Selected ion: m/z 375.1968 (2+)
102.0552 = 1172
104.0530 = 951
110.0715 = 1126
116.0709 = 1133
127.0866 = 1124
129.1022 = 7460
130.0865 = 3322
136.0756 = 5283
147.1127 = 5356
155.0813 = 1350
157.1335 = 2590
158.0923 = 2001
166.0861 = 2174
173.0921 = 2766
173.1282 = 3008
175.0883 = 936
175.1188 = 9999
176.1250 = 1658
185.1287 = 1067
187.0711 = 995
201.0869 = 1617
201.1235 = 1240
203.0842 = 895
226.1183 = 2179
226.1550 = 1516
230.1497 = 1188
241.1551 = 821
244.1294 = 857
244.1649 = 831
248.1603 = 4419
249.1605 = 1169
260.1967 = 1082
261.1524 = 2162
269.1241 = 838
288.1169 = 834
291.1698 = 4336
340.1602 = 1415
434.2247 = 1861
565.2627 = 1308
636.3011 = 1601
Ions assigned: 147.1127: y1, 248.1603: y2, 434.2247: y4, 565.2627: y5, 636.3011: y6, 185.1287: b2, 129.1022: y1-H2O, 130.0865: y1-NH3, 230.1497: y2-H2O, 157.1335: a2, 288.1169: internal GET, 102.0552: immonium E, 104.0530: immonium M
Shortlist:
  IAMGETK | near certain
Chemical formula: C31H56N8O11S | Monoisotopic mass: 748.3789 Da | Explained intensity: 38% | Backbone bonds with an ion: 5 of 6 | Protein: Large ribosomal subunit protein uL23m (mRpL23, Q9W021) | Position in protein: 71-77 | Organism: Drosophila melanogaster | Precursor neutral mass: 748.379 Da | Residues whose order the peaks leave open: G4-E5

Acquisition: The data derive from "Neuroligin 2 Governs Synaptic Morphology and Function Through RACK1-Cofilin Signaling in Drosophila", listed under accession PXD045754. Material from Drosophila melanogaster was analysed. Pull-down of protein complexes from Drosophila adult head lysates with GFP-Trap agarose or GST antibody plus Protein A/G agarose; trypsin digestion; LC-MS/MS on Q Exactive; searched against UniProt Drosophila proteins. Enzymatic digestion was performed using trypsin. Spectra were acquired by HCD fragmentation; the instrument was Q Exactive.